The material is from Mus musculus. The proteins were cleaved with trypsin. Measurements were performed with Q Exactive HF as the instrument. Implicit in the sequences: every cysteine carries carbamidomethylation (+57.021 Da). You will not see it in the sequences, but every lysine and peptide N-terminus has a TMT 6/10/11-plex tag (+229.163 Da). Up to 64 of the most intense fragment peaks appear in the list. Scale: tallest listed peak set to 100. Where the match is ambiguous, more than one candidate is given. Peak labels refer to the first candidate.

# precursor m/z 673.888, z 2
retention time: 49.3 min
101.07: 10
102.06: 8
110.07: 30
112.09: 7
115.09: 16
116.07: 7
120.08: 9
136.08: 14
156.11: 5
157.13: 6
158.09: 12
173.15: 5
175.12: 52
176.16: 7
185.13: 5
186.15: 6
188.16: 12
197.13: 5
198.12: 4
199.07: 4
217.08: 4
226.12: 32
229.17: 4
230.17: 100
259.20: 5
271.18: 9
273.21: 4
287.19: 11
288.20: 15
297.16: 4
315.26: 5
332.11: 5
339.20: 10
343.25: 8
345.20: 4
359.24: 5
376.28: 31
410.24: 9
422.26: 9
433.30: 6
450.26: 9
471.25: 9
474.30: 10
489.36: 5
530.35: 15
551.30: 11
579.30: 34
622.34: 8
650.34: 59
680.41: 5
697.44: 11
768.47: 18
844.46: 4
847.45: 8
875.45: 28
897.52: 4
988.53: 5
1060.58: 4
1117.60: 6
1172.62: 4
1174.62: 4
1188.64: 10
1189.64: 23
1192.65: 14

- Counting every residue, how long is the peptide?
  Length: 10 residues.

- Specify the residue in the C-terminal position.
  Arginine (R).

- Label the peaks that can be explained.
  y1 175.12 | y2 288.20 | y3 359.24 | y6 697.44 | y7 768.47 | y8 897.52 | y9 1060.58 | b1 287.19 | b2 450.26 | b3 579.30 | b4 650.34 | b6 875.45 | b7 988.53 | y1-NH3 158.09 | y2-NH3 271.18 | y6-NH3 680.41 | a1 259.20 | a2 422.26 | a3 551.30 | a4 622.34 | a6 847.45 | internal APQ 297.16 | internal PQI 339.20 | internal APQI 410.24 | immonium Q 101.07 | immonium E 102.06 | immonium R-NH3 112.09 | immonium Y 136.08 | whole tag 230.17

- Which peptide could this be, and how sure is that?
  GYEAPQIALR
ID confidence: confident

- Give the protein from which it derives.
  Calcium-binding protein 39-like (Cab39l, Q9DB16), residues 132 to 141.

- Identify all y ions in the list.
  y1, y2, y3, y6, y7, y8 and y9.

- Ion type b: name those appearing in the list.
  b1, b2, b3, b4, b6 and b7.